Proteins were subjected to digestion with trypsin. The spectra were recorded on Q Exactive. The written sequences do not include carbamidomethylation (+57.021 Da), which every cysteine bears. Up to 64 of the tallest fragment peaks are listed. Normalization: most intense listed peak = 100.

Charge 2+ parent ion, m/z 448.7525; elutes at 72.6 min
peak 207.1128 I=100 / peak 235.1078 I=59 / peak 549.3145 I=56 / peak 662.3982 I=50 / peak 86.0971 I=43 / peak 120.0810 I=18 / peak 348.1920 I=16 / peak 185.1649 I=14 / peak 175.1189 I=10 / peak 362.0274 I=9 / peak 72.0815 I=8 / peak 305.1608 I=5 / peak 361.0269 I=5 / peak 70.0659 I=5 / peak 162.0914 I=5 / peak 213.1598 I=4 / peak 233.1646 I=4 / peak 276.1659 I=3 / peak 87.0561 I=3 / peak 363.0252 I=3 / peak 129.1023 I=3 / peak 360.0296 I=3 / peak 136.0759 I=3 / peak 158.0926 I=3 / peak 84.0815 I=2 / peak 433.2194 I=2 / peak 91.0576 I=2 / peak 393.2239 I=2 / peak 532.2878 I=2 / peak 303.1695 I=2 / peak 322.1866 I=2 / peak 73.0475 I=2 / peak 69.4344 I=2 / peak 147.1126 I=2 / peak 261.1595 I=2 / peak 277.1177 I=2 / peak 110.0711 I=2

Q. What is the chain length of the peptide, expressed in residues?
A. Number of residues: 8.

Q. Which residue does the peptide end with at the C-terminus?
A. That is arginine (R).

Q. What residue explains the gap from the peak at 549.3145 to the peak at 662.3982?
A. Between the peaks lies a gap of 113.0837, matching leucine or isoleucine (L/I), for which the residue mass is 113.0841.

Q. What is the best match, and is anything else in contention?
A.
1. SFLVGAFR (98%)

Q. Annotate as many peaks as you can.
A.
mz,ion
72.0815,imm V
86.0971,imm L/I
120.0810,imm F
158.0926,y1-NH3
175.1189,y1
185.1649,int. LV-CO
207.1128,a2
213.1598,int. LV
233.1646,int. FL-CO
235.1078,b2
261.1595,int. FL
305.1608,y2-NH3
322.1866,y2
348.1920,b3
393.2239,y3
433.2194,y4-NH3
532.2878,y5-NH3
549.3145,y5
662.3982,y6

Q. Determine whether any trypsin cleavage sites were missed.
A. No.

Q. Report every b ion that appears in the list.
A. b2 and b3.

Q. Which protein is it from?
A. Efflux RND transporter permease subunit (F7D13_09720, A0ABX6EIV2, Methylocystis rosea), residues 226 to 233; the same sequence is also encoded elsewhere (other genes: 1).

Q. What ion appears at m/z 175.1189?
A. The peak at m/z 175.1189 belongs to y1, i.e. the last residue (R), charge 1+.